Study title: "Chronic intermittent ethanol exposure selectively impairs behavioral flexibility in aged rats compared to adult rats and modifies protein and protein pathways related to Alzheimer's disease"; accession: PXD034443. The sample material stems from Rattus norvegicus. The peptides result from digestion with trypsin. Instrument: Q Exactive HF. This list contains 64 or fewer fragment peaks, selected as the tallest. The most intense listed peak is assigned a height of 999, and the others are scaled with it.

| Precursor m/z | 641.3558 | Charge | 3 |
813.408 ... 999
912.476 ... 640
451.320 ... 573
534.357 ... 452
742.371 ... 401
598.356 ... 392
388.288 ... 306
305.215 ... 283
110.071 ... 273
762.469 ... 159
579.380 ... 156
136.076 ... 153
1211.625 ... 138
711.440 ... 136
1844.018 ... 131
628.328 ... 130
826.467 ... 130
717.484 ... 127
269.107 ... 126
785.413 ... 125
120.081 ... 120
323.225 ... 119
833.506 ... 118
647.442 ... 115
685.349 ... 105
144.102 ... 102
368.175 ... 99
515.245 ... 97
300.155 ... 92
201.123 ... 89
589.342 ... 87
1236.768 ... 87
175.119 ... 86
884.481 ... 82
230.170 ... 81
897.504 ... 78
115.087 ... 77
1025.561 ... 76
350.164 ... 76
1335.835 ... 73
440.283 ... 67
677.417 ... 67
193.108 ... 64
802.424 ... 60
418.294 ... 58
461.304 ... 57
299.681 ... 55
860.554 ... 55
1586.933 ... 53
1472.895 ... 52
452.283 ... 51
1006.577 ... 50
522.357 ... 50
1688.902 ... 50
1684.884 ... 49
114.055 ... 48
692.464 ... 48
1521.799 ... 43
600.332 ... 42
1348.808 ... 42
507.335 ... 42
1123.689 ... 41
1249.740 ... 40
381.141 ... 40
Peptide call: HMVFLGGAVLADIM[Oxidation]K[TMTpro], very strong
Formula: C81[13C]7H145N19[15N]2O22S2; Mass error: -1.8 ppm; Cleavages seen: 13 of 14
Explained peaks: {"110.071": "immonium H", "120.081": "immonium F", "269.107": "b2", "299.681": "y2^2", "300.155": "LAD internal", "305.215": "tag ion", "350.164": "b3-H2O", "368.175": "b3", "451.320": "y1", "515.245": "b4", "534.357": "y2-CH4SO", "598.356": "y2", "600.332": "a5", "628.328": "b5", "647.442": "y3-CH4SO", "685.349": "b6", "711.440": "y3", "742.371": "b7", "762.469": "y4-CH4SO", "785.413": "a8", "813.408": "b8", "826.467": "y4", "833.506": "y5-CH4SO", "884.481": "y14-NH3^2", "897.504": "y5", "912.476": "b9", "1025.561": "b10", "1211.625": "b12"}